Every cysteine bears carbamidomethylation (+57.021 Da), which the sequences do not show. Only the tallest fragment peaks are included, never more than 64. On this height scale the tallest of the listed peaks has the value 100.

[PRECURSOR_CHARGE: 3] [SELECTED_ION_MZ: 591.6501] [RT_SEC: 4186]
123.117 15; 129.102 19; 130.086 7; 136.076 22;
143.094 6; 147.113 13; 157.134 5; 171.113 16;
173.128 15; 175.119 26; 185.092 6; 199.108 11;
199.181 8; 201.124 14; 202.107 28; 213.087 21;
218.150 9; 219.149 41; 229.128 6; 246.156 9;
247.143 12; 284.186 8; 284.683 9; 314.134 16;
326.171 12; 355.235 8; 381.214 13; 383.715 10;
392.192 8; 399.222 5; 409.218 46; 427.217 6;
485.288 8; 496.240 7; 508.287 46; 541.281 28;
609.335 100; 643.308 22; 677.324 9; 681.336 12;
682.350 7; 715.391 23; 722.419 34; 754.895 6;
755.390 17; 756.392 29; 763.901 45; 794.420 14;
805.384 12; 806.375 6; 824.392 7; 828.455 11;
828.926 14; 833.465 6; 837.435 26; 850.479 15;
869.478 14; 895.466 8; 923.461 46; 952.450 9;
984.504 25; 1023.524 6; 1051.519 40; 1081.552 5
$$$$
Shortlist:
  VFYRDIEQLTVYAR: secure
Cleavages seen: 11 of 13; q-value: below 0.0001; Protein match: Extrinsic protein in photosystem II (Esi_0099_0089, D8LUC2); Organism: Ectocarpus siliculosus; Observed mass: 1771.928 Da
Peaks accounted for: 175.12 y1 | 246.16 y2 | 409.22 y3 | 508.29 y4 | 609.34 y5 | 722.42 y6 | 850.48 y7 | 763.90 y12^2+ | 837.44 y13^2+ | 247.14 b2 | 681.34 b5 | 794.42 b6 | 923.46 b7 | 1051.52 b8 | 229.13 y2-NH3 | 754.90 y12-H2O^2+ | 828.93 y13-NH3^2+ | 755.39 b12-H2O^2+ | 219.15 a2 | 895.47 a7 | 1023.52 a8 | 173.13 TV-CO internal | 201.12 TV internal | 136.08 immonium Y
Further peaks fit a co-eluting peptide: TPDLLFDYAK, charge 2, m/z 591.81; its peaks: 147.11 y1 | 199.11 b2 | 218.15 y2 | 314.13 b3 | 381.21 y3 | 427.22 b4 | 496.24 y4 | 643.31 y5 | 756.39 y6 | 869.48 y7 | 984.50 y8 | 1081.55 y9

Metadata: Sampled organism(s): Ectocarpus siliculosus. Experimental condition: strain: Ec32; material: histones from isolated nuclei; extract: acid-extracted histones, SDS-PAGE gel band, protease digest. Enzyme: trypsin. Fragmentation by HCD; spectra measured on Q Exactive HF-X.